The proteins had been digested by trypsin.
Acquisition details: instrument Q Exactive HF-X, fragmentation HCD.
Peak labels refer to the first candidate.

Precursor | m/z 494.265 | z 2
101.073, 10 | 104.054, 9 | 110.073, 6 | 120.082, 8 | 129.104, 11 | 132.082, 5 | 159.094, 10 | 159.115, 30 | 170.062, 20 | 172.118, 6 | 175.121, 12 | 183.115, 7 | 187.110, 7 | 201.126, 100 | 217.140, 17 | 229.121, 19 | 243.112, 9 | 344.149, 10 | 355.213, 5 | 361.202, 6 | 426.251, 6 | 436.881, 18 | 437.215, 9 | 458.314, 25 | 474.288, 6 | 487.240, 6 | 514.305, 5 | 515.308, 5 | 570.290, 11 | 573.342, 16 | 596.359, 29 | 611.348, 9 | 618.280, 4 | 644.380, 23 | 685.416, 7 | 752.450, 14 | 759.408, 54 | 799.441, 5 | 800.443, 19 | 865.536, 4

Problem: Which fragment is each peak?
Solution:
201.126 → a2
759.408 → y7
458.314 → y4
644.380 → y6
229.121 → b2
573.342 → y5
175.121 → y1
344.149 → b3

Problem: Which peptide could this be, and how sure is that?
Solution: DLDADGIIR
Match confidence: 0.99
Likely interfering peptide: MINQMIGVGIAHAK (3+), giving y3 355.213, y4 426.251, b4 487.240, y6 596.359, b5 618.280, y8 752.450, y9 865.536